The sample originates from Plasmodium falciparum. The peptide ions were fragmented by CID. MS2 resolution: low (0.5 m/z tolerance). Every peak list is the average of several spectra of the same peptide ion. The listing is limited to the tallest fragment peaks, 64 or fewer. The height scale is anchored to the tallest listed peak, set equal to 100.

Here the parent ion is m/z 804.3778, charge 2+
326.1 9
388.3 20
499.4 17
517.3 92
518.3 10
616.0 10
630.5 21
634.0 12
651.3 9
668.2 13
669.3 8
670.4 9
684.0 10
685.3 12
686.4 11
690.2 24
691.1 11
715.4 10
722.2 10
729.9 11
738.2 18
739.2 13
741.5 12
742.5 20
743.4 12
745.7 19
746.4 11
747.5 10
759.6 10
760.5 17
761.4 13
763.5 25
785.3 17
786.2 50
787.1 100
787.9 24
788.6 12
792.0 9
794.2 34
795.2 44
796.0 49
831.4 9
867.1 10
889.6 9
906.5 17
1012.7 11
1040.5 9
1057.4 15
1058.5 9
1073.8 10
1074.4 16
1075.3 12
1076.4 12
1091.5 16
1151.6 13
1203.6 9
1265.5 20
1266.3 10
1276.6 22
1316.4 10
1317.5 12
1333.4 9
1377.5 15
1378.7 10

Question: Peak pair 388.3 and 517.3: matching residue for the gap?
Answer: It works out to 129.0, which fits glutamate (E) (residue mass 129.0).

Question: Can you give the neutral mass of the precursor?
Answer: It comes to 1606.741 Da, via (m/z − 1.00728) × 2.

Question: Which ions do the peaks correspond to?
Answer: 326.1 (b3-17); 388.3 (y3); 517.3 (y4); 518.3 (y4 13C); 630.5 (y5); 685.3 (b6-17); 760.5 (y6-17); 795.2 (precursor-18(2+)); 831.4 (b7); 906.5 (y7); 1074.4 (b9-17); 1075.3 (b9-17 13C); 1091.5 (b9); 1151.6 (y9); 1203.6 (b10-17); 1265.5 (y10); 1266.3 (y10 13C)

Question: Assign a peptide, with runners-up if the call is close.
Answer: NNNNNMEFIEIQK
Posterior probability: 0.99
Other contenders: none in contention

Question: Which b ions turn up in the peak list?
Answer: b7 and b9.

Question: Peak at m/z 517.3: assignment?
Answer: What appears at m/z 517.3 is y4, namely the last 4 residues (EIQK), charge 1+.